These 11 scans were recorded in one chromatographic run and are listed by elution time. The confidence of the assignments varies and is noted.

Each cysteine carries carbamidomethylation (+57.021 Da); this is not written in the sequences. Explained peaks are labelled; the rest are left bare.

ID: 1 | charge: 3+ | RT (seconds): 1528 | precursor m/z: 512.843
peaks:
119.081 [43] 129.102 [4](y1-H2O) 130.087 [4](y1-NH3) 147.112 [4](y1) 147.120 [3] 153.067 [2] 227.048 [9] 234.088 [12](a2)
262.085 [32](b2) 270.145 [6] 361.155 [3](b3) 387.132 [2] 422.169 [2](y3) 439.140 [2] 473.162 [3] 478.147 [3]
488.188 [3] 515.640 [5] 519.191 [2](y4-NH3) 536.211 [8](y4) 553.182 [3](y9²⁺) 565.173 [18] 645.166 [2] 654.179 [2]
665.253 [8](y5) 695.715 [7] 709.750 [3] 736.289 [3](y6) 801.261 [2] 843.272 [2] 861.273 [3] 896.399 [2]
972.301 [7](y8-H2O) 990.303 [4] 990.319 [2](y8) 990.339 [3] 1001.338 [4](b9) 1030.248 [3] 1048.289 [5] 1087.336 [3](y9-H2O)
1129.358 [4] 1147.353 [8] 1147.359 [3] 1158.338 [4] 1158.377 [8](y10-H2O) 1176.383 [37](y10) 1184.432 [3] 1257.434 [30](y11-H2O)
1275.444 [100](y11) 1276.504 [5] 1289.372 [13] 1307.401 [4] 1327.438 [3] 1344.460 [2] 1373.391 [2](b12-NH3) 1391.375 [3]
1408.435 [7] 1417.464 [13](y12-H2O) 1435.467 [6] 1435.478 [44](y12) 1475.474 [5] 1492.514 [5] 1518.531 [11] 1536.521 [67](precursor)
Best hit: TCVADESAENCDK, carrying a calcium ion in place of two protons (+37.947 Da) at an undetermined site - 0.90

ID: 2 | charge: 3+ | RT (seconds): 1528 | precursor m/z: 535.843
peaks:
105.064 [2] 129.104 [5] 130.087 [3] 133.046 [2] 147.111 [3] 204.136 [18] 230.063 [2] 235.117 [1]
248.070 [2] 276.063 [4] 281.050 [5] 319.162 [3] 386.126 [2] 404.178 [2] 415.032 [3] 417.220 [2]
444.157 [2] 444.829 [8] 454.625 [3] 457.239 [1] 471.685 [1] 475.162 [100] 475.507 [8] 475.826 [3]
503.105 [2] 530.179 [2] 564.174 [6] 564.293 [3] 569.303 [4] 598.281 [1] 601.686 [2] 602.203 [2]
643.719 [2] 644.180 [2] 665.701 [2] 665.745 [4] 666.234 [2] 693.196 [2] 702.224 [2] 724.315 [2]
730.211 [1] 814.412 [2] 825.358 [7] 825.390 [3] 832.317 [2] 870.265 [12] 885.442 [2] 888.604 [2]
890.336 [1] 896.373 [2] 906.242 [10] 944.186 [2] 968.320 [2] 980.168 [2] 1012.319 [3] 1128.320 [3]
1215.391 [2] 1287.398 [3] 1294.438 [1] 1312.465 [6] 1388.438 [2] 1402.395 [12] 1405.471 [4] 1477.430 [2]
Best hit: unidentified

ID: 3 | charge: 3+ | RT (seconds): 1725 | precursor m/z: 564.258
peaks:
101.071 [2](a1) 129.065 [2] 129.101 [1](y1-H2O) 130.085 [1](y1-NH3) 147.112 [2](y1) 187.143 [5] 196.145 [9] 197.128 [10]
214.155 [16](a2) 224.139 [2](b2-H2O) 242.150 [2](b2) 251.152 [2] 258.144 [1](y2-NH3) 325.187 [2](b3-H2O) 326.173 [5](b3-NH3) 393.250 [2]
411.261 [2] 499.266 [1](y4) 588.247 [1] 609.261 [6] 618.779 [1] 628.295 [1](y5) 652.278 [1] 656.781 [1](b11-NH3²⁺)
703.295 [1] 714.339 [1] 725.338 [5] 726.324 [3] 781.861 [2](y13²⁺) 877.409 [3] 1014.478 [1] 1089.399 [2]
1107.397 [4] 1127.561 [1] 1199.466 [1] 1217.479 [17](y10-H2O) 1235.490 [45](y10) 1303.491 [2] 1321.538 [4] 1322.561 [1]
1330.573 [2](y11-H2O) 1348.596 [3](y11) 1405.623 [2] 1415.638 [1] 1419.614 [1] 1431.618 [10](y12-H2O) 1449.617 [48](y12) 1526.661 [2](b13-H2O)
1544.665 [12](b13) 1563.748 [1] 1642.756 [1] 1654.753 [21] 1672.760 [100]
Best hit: QITIPSQEQEHSQK and a calcium ion in place of two protons (+37.947 Da), position not fixed by the fragments - 0.90

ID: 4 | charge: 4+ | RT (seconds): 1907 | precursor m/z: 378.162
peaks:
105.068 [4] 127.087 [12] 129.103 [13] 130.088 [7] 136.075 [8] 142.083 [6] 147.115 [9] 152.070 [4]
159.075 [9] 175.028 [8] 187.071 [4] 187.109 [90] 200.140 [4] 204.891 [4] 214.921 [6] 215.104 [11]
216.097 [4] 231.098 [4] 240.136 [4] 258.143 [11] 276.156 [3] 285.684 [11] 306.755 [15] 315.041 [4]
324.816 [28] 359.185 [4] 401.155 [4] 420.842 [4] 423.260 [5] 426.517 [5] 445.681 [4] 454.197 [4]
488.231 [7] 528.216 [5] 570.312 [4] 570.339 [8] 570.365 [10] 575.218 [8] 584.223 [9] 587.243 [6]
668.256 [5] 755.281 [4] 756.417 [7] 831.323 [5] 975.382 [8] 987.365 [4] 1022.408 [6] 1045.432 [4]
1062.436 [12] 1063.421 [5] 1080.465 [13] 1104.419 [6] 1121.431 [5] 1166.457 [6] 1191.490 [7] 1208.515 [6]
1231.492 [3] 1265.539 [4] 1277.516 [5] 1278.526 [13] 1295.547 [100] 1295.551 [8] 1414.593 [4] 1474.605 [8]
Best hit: no peptide assigned

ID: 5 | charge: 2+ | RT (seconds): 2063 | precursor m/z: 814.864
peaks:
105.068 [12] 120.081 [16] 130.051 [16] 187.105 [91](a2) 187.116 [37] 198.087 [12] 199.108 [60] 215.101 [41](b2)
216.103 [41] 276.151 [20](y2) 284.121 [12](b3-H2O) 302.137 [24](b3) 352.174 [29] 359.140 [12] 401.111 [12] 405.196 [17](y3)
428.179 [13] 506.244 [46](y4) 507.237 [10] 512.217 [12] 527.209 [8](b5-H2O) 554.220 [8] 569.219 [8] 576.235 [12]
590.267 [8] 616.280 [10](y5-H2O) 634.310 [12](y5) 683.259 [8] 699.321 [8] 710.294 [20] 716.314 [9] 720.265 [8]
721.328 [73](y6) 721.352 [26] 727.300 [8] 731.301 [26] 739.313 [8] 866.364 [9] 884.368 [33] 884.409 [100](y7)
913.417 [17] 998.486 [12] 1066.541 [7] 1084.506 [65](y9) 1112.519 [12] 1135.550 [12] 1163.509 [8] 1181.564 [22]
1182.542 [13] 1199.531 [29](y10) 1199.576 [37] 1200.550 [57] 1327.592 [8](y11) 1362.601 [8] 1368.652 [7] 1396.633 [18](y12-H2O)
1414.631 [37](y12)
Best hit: DVSQS(fo)SIYSQTEEK - 0.85; alternatively another sequence or form - 0.15
Matched intensity: 47%; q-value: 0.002

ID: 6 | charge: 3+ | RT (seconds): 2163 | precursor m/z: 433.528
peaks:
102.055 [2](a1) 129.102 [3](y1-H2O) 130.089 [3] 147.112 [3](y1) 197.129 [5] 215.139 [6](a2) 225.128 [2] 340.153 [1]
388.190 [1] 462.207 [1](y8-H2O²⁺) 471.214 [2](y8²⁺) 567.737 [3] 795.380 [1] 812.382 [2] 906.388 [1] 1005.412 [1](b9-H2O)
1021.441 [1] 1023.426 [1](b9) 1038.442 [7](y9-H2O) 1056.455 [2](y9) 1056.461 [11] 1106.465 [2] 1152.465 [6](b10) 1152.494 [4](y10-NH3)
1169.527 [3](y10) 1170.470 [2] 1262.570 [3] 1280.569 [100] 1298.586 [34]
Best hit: ELDESLQVAEK plus a calcium ion in place of two protons (+37.947 Da), site not determined - 0.90

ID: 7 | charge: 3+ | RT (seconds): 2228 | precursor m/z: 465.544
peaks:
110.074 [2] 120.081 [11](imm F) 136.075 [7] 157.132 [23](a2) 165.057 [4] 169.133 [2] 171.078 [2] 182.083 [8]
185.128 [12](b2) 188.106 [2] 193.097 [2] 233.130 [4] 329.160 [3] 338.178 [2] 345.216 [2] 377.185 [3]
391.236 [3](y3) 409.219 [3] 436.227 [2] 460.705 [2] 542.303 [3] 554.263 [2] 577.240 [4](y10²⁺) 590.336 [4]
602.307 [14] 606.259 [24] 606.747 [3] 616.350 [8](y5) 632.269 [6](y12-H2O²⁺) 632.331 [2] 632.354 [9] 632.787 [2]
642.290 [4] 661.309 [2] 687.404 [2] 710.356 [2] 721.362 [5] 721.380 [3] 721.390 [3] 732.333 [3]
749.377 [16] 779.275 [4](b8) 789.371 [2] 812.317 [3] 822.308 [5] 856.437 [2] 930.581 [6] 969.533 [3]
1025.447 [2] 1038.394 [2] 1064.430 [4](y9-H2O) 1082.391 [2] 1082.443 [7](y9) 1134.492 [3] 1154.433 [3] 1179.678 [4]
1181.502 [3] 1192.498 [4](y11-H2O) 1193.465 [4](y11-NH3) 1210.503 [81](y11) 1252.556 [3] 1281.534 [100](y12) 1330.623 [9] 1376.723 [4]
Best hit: LAGAPSEDPQFPK and a calcium ion in place of two protons (+37.947 Da), position not fixed by the fragments - 0.75; alternatively another sequence or form - 0.25

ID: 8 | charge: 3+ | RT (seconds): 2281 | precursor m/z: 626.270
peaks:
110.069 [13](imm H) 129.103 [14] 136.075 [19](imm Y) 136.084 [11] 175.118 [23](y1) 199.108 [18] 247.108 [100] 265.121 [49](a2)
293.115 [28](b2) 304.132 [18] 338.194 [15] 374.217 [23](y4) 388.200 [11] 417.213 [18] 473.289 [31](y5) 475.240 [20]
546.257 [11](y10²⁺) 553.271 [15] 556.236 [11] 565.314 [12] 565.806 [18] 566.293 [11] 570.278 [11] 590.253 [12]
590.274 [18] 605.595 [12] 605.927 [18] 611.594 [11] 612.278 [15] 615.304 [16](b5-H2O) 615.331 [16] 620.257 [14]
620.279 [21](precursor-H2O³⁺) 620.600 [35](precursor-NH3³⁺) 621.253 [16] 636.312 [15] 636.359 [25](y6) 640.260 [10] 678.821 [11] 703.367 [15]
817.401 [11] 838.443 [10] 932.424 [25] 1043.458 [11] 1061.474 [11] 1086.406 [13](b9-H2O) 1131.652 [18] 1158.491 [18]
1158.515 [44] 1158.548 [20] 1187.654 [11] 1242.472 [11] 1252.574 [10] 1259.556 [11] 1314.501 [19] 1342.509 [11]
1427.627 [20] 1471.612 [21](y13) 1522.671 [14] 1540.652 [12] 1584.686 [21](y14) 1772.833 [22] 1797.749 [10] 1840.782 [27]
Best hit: EYILNDTGCHYVGAAR, carrying a potassium ion in place of a proton (+37.956 Da) at an undetermined site - 0.40; alternatively another sequence or form - 0.60

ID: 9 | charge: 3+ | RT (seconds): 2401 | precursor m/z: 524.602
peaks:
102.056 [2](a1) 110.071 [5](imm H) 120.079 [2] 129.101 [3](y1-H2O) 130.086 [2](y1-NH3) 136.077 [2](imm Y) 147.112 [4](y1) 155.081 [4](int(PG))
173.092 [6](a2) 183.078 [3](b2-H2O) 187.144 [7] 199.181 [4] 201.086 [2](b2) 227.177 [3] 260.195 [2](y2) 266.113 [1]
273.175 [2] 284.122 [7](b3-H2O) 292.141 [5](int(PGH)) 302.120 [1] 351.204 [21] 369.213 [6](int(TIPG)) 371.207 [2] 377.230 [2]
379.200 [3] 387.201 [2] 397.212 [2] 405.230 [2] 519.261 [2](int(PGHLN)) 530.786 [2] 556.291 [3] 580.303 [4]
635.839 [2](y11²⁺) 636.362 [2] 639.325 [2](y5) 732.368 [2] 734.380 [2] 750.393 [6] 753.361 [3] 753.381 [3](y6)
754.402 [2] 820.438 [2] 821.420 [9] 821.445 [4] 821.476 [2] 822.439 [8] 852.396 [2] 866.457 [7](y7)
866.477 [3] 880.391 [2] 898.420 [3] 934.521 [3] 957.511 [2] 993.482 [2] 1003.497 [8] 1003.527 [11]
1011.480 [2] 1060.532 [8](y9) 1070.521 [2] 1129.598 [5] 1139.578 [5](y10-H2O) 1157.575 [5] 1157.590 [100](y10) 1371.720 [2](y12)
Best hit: EATIPGHLNS(fo)YTIK - 0.60; alternatively EATIPGHLNSYT(fo)IK - 0.30
Too few site-determining ions to place the modification firmly.

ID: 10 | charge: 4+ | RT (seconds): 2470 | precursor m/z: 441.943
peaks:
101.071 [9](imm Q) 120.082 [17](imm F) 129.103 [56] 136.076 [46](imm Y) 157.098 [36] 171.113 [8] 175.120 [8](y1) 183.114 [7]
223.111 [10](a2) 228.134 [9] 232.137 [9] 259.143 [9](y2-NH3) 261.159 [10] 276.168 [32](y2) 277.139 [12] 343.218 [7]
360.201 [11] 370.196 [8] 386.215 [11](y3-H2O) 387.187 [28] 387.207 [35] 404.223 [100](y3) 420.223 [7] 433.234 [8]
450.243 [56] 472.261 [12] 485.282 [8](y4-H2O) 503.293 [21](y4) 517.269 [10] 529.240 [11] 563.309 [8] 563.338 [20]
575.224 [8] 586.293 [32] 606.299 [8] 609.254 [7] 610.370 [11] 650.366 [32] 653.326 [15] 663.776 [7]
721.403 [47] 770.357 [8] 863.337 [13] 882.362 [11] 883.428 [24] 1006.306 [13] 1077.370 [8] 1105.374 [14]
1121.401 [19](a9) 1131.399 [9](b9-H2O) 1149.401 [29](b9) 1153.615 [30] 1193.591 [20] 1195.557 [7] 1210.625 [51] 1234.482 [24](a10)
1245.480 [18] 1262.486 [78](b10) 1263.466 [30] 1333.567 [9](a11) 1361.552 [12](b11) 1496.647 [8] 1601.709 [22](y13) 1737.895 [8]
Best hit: YSFCTDHTVLVQTR with a calcium ion in place of two protons (+37.947 Da); the site is not settled - 0.40; alternatively another sequence or form - 0.60

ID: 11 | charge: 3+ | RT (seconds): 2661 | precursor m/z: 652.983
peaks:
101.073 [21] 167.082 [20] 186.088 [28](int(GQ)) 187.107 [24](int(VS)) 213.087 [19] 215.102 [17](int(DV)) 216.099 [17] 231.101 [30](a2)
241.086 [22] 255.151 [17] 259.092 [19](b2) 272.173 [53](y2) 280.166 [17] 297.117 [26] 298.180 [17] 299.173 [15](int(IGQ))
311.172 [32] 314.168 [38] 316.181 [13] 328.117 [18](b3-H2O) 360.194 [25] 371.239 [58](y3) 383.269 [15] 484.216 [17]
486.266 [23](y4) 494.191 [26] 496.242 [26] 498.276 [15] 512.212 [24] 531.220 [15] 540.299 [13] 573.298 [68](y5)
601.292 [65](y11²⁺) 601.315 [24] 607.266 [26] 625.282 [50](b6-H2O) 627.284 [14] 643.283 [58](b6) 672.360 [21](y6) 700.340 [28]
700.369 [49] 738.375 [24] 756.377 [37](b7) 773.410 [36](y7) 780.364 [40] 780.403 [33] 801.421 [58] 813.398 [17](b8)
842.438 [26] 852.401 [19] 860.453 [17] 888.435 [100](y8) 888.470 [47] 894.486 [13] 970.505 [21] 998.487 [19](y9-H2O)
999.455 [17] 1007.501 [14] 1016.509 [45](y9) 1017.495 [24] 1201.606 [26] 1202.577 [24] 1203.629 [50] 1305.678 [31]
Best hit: EESPSLIGQQS(fo)TVSDVPR - 0.60; alternatively EESPSLIGQQSTVS(fo)DVPR - 0.15; alternatively EESPSLIGQQST(fo)VSDVPR - 0.10; alternatively another sequence or form - 0.15
Too few site-determining ions to place the modification firmly.

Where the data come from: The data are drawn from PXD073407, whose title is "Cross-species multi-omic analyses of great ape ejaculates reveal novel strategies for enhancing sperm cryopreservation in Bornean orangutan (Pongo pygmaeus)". Species in the dataset: Pan troglodytes and Pongo pygmaeus. Sample conditions: material: seminal plasma. The peptides result from digestion with trypsin. The instrument was Orbitrap Fusion.